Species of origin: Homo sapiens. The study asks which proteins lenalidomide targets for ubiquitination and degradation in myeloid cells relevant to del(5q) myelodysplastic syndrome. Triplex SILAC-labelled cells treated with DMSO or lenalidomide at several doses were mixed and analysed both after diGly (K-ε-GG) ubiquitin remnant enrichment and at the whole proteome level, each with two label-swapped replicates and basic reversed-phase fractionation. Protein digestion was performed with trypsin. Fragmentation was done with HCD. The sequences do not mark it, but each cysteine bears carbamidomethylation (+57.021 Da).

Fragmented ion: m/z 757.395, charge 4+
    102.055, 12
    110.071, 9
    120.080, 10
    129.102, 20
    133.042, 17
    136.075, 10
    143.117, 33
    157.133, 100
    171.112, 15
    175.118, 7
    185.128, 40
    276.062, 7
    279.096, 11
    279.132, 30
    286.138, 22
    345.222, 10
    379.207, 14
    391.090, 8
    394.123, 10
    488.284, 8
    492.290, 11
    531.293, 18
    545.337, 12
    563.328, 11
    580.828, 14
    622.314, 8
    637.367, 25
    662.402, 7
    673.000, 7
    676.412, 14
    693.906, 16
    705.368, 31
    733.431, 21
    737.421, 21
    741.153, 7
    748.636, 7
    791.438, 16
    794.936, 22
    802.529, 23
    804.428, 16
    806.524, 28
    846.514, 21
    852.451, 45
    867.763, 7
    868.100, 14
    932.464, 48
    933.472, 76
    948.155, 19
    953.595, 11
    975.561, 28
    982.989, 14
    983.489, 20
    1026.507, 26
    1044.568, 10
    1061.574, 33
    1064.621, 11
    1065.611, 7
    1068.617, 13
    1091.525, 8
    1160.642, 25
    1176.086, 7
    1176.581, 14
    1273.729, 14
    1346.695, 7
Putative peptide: AILQHLGLESTCDDSIIVKEVCTVVAR
Chance of being right: 99%
PTMs: only the fixed ones
Monoisotopic mass: 3025.5576 Da
Bonds covered: 22 of 26
From protein: Hexokinase-2 (HK2, P52789)
Location: 802-828
Organism: Homo sapiens
Order taken from the database: A1-I2, L3-Q4, T23-V24, V25-A26
Peak assignments: 175.118 y1; 345.222 y3; 545.337 y5; 705.368 y6; 804.428 y7; 933.472 y8; 1061.574 y9; 531.293 y9++; 1160.642 y10; 580.828 y10++; 1273.729 y11; 637.367 y11++; 693.906 y12++; 737.421 y13++; 794.936 y14++; 852.451 y15++; 932.464 y16++; 982.989 y17++; 1026.507 y18++; 1176.086 y21++; 867.763 y23+++; 948.155 y25+++; 185.128 b2; 563.328 b5; 676.412 b6; 733.431 b7; 846.514 b8; 975.561 b9; 488.284 b9++; 983.489 b18++; 1044.568 b10-H2O; 157.133 a2; 143.117 int LG-CO; 171.112 int LG; 276.062 int CD; 379.207 int LQH; 391.090 int CDD; 492.290 int ILQH; 102.055 E immonium; 110.071 H immonium; 133.042 C(cam) immonium; 868.100 y23+++ isotope; 1176.581 y21++ isotope